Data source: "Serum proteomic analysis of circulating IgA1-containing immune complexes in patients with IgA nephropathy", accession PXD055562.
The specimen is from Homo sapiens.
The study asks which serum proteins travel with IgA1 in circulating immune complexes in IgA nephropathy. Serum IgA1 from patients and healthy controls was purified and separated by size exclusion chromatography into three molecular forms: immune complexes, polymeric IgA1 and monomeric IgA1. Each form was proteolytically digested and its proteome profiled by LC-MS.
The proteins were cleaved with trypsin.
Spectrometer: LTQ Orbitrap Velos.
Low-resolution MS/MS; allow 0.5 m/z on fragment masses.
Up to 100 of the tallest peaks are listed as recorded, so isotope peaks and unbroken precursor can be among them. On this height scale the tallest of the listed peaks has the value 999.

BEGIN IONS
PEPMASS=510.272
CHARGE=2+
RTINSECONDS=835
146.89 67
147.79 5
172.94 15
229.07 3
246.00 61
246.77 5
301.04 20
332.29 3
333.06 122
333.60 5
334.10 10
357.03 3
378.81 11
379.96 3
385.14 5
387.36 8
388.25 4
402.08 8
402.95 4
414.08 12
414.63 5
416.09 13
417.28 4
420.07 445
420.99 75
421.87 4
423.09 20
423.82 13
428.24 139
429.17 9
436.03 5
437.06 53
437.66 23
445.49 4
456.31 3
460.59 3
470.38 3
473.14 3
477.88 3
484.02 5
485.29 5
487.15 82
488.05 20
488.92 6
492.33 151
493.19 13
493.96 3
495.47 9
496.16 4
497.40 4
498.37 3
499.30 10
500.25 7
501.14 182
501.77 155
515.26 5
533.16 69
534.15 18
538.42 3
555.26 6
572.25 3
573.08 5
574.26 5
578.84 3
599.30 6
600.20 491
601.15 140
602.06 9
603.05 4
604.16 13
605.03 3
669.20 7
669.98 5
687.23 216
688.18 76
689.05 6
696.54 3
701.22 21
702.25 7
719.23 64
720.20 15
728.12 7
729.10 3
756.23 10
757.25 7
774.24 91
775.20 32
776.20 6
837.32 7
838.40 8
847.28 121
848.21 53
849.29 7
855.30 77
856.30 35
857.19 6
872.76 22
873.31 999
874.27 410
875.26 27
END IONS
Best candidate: TAKDALSSVQ (high, 99%)
Mods: none | Chemical formula: C42H74N12O17 | Monoisotopic mass: 1018.5295 Da | Backbone bonds with an ion: 7 of 9 | From protein: Apolipoprotein C-III (APOC3, P02656) | Protein positions: 42-51 | Cleavage: one end was not made by the enzyme
Peak identities:
* 146.89 = y1
* 246.00 = y2
* 333.06 = y3
* 420.07 = y4
* 533.16 = y5
* 719.23 = y7
* 847.28 = y8
* 301.04 = b3
* 487.15 = b5
* 600.20 = b6
* 687.23 = b7
* 774.24 = b8
* 873.31 = b9
* 701.22 = y7-H2O
* 855.30 = b9-H2O
* 428.24 = b9-H2O^2
* 501.14 = precursor-H2O^2
* 420.99 = y4 iso1
* 488.05 = b5 iso1
* 534.15 = y5 iso1
* 601.15 = b6 iso1
* 688.18 = b7 iso1
* 720.20 = y7 iso1
* 775.20 = b8 iso1
* 848.21 = y8 iso1
* 874.27 = b9 iso1